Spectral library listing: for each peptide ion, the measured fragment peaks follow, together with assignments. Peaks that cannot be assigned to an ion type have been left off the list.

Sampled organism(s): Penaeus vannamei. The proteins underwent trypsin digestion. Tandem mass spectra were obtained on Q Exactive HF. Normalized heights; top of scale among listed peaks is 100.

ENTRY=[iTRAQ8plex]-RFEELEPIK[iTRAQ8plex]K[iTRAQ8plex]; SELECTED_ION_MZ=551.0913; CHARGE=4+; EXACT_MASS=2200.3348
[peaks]
433.736	23 b4++,
442.314	15 y2++,
451.315	100 y1,
490.277	22 b5++,
547.383	28 y4++,
554.800	54 b6++,
603.326	13 b7++,
1108.595	16 b6
Confidence: 99%

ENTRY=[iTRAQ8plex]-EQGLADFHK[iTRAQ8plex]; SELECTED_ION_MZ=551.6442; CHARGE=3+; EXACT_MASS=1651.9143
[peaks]
110.071	100 H immonium,
294.690	65 y2++,
368.226	25 y3++,
434.251	23 b1,
451.315	98 y1,
562.310	15 b2,
588.376	25 y2,
619.333	34 b3,
732.418	13 b4,
803.453	7 b5,
850.471	12 y4,
918.481	50 b6,
1065.551	11 b7
Confidence: 99%

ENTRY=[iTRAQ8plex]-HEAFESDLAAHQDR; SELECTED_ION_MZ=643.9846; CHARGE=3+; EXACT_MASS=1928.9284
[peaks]
110.071	39 H immonium,
112.087	16 R-NH3 immonium,
158.093	20 y1-NH3,
175.119	100 y1,
221.638	14 b1++,
278.136	11 y4++,
286.159	29 b2++,
321.678	35 b3++,
418.202	12 y3,
442.269	13 b1,
555.268	11 y4,
560.764	20 b7++,
571.315	12 b2,
697.335	21 y6
Confidence: 99%

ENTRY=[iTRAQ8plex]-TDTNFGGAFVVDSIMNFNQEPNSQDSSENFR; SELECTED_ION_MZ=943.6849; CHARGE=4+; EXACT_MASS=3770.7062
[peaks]
175.119	17 y1,
212.103	16 internal PN,
219.150	11 internal FV-CO,
243.109	9 internal NQ,
246.091	12 internal MN,
247.146	7 internal FV,
262.119	19 internal NF,
284.124	10 internal VDS-H2O,
298.140	9 internal DSI-H2O,
299.136	10 internal PNS,
302.136	9 internal VDS,
316.151	8 internal DSI,
322.188	10 y2,
372.152	8 internal NQE,
406.256	8 b1,
436.231	18 y3,
521.285	19 b2,
565.276	9 y4,
632.270	9 y11-NH3++,
640.780	28 y11++,
652.305	15 y5,
736.377	35 b4,
739.338	43 y6,
854.361	30 y7,
883.443	17 b5,
940.470	8 b6,
982.421	11 y8,
997.487	34 b7,
1040.532	11 a8,
1068.526	100 b8,
1183.507	8 y10,
1215.594	43 b9,
1262.544	7 y11-H2O,
1263.524	14 y11-NH3,
1280.552	92 y11,
1314.661	18 b10,
1409.600	12 y12
Confidence: 99%

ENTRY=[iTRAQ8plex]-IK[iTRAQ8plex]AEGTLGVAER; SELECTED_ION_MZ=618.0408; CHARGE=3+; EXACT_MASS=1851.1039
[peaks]
175.119	90 y1,
358.172	10 y3-NH3,
375.198	13 y3,
390.296	22 a1,
418.294	100 b1,
425.799	59 b2++,
461.314	29 b3++,
525.840	39 b4++,
531.291	29 y5,
554.348	12 b5++,
604.872	13 b6++,
612.039	19 precursor-H2O+++,
644.378	17 y6,
689.929	32 b8++,
717.913	67 y11++,
739.464	11 b9++,
802.444	59 y8,
931.486	36 y9,
1002.524	48 y10
Confidence: 99%